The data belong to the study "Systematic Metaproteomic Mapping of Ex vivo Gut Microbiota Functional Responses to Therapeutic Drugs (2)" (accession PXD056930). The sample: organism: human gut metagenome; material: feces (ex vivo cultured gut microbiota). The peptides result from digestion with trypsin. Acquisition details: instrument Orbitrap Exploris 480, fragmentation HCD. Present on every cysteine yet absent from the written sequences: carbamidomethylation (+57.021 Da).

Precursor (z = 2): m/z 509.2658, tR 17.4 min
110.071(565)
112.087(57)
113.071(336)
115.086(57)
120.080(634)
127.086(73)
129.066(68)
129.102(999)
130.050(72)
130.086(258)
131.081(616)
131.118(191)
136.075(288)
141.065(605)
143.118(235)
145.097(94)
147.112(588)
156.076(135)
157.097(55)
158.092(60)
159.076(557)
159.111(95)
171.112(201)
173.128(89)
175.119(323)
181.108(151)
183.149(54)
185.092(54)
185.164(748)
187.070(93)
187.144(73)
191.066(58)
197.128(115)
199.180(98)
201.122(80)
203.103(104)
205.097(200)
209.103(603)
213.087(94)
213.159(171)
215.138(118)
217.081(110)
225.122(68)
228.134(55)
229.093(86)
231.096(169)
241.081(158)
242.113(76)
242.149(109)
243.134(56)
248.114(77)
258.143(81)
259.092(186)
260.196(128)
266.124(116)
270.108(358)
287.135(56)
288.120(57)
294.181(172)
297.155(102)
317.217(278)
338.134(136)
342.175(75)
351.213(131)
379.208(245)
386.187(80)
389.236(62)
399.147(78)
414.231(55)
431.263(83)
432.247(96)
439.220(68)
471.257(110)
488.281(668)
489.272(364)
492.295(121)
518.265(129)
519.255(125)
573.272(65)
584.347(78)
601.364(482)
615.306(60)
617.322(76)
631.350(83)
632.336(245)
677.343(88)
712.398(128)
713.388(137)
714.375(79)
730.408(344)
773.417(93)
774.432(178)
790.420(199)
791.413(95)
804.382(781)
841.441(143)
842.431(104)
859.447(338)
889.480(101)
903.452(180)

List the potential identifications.
GTEELGNGLK
Confidence in the match: 99%
Alternatives: none

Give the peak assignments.
y1-H2O = 129.102; y1-NH3 = 130.086; a2 = 131.081; b2-H2O = 141.065; y1 = 147.112; b2 = 159.076; int GNG = 229.093; y2 = 260.196; b3-H2O = 270.108; b3 = 288.120; y3 = 317.217; int LGNG = 342.175; b4-H2O = 399.147; y4-NH3 = 414.231; y4 = 431.263; y5-NH3 = 471.257; y5 = 488.281; y6 = 601.364; y7-H2O = 712.398; y7 = 730.408; y8-H2O = 841.441; y8-NH3 = 842.431; y8 = 859.447

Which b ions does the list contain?
b2 and b3.